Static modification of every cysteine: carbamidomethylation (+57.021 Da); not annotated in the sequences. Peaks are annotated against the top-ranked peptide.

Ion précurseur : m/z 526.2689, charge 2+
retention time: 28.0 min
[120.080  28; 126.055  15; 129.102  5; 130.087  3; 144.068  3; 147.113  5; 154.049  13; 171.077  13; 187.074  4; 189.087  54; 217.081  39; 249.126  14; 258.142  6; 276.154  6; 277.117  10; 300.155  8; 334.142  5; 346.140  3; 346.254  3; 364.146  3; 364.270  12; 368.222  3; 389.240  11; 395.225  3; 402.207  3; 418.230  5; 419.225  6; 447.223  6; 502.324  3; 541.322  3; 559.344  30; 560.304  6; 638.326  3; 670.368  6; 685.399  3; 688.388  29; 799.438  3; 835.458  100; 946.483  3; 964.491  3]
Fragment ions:
147.11: y1
276.15: y2
389.24: y3
502.32: y4
559.34: y5
688.39: y6
835.46: y7
418.23: y7++
964.49: y8
217.08: b2
364.15: b3
129.10: y1-H2O
130.09: y1-NH3
258.14: y2-H2O
670.37: y6-H2O
946.48: y8-H2O
346.14: b3-H2O
189.09: a2
277.12: internal EF
300.16: internal EGL
334.14: internal FEG
447.22: internal FEGL
120.08: Imm-F
Proposed peptide: SEFEGLLEK 0.99
Calculated mass: 1050.5233 Da | Mass error: -0.1 ppm | Cleavages seen: 8 of 8 | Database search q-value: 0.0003 | From protein: E1 ubiquitin-activating enzyme (LOC101512372, A0A1S2XKC4) | Protein positions: 680-688

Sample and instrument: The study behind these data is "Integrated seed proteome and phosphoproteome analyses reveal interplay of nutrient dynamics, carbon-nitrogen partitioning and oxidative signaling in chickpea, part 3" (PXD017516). This sample is of Cicer arietinum origin. The protease used was trypsin. Spectrometer: TripleTOF 6600.